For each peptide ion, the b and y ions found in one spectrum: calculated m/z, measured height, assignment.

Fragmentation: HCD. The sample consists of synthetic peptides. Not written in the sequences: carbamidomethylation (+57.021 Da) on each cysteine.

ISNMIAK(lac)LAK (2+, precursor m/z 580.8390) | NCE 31
147.113	36	y1
201.123	40	b2
218.150	27	y2
315.166	39	b3
331.234	16	y3
358.239	4	y6++
446.207	13	b4
531.350	22	y4
602.387	100	y5
630.328	10	b6
715.471	63	y6
830.444	3	b7
846.512	19	y7
960.555	23	y8
1047.587	63	y9

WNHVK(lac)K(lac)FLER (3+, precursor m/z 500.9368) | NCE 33
175.119	47	y1
209.126	2	y3++
304.162	32	y2
417.246	56	y3
438.188	18	b3
482.777	4	y6++
537.257	21	b4
564.314	100	y4
600.840	12	y8++
657.862	12	y9++
737.373	35	b5
764.430	45	y5
937.489	4	b6
964.546	37	y6
1063.615	21	y7

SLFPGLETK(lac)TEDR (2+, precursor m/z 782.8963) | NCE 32
175.119	84	y1
201.123	54	b2
290.146	17	y2
348.192	6	b3
411.204	30	y6++
419.188	4	y3
445.245	7	b4
502.266	10	b5
520.236	10	y4
532.267	9	y8++
609.304	100	y10++
615.350	4	b6
682.838	25	y11++
739.380	20	y12++
821.400	24	y6
845.440	1	b8
950.443	44	y7
1063.527	16	y8
1120.548	24	y9
1217.601	89	y10
1364.669	8	y11

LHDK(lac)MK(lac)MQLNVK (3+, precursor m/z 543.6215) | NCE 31
147.113	86	y1
246.181	12	y2
251.150	44	b2
283.650	14	b4++
301.187	6	y5++
360.224	41	y3
366.177	30	b3
366.707	13	y6++
449.229	26	b6++
466.765	3	y7++
473.308	48	y4
532.286	1	y8++
566.293	100	b4
578.778	2	b8++
601.367	63	y5
635.320	8	b9++
689.857	1	y10++
697.334	96	b5
732.407	90	y6
897.450	41	b6
932.523	25	y7
1028.490	9	b7
1156.549	7	b8
1269.633	1	b9

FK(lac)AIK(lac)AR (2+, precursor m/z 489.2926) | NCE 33
175.119	11	y1
246.156	4	y2
348.192	11	b2
415.758	4	y6++
419.229	7	b3
446.272	11	y3
532.313	1	b4
559.356	21	y4
630.393	100	y5
830.509	18	y6

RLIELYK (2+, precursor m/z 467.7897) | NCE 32
147.113	100	y1
256.663	4	b4++
270.192	4	b2
310.176	39	y2
313.205	1	b5++
383.277	8	b3
423.260	8	y3
512.319	63	b4
552.303	3	y4
625.403	99	b5
665.387	2	y5
778.471	1	y6
788.466	64	b6

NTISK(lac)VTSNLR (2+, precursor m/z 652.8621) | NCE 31
175.119	59	y1
216.098	38	b2
288.203	54	y2
329.182	31	b3
402.246	4	y3
416.214	7	b4
452.243	7	b8++
489.278	14	y4
545.317	9	y9++
590.326	85	y5
689.394	68	y6
889.510	39	y7
976.542	100	y8
1089.626	18	y9

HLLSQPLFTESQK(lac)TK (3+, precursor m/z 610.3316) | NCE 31
147.113	23	y1
248.160	5	y2
251.150	31	b2
290.166	12	b5++
338.692	7	b6++
364.234	3	b3
447.232	3	y7++
448.277	8	y3
468.769	1	b8++
519.293	3	b9++
576.335	1	y4
577.309	1	y9++
579.325	100	b5
625.835	2	y10++
663.367	31	y5
676.378	2	b6
691.359	2	b12++
789.462	7	b7
792.410	12	y6
893.457	23	y7
936.530	6	b8
1040.526	31	y8
1153.610	3	y9
1250.663	2	y10

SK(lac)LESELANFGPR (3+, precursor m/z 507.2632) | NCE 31
165.100	3	y3++
175.119	59	y1
201.123	15	b3++
238.634	4	y4++
272.172	33	y2
288.155	59	b2
295.656	7	y5++
329.193	79	y3
387.716	1	y7++
401.239	27	b3
430.224	7	b7++
476.262	73	y4
530.282	27	b4
560.275	1	y10++
590.305	100	y5
596.298	2	b10++
617.314	7	b5
661.342	82	y6
746.357	36	b6
774.426	18	y7
859.441	11	b7
903.468	1	y8
930.478	1	b8

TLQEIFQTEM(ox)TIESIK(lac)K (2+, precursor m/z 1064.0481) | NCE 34
147.113	42	y1
215.139	22	b2
347.229	100	y2
460.313	60	y3
472.240	27	b4
585.324	26	b5

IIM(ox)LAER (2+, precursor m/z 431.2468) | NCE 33
175.119	100	y1
227.175	3	b2
304.162	8	y2
375.199	48	y3
488.283	85	y4
748.402	5	y6

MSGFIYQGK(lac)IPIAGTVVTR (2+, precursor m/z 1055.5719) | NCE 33
175.119	13	y1
219.080	6	b2
276.101	10	b3
276.167	2	y2
375.235	4	y3
423.170	11	b4
474.303	3	y4
536.254	4	b5
632.373	10	y6
703.410	11	y7
913.547	100	y9
1026.631	25	y10
1226.747	12	y11
1283.768	52	y12
1411.827	24	y13
1574.890	26	y14
1687.974	4	y15

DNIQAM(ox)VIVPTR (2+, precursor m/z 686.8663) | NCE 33
175.119	25	y1
230.077	100	b2
276.167	2	y2
343.161	19	b3
373.219	90	y3
471.220	4	b4
472.288	43	y4
542.257	7	b5
585.372	25	y5
684.440	19	y6
831.476	11	y7
902.513	16	y8
1030.571	10	y9
1143.655	2	y10

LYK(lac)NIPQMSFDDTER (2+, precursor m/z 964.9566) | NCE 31
175.119	42	y1
277.155	4	b2
405.209	17	y3
435.185	2	y7++
477.271	31	b3
520.236	10	y4
574.294	1	b9++
591.314	27	b4
613.261	6	y10++
704.398	11	b5
782.332	5	y6
813.379	5	b13++
869.364	4	y7
908.415	3	y14++
929.509	3	b7
1000.404	6	y8
1060.550	6	b8
1128.463	8	y9
1225.515	100	y10
1338.599	9	y11
1452.642	9	y12
1652.758	4	y13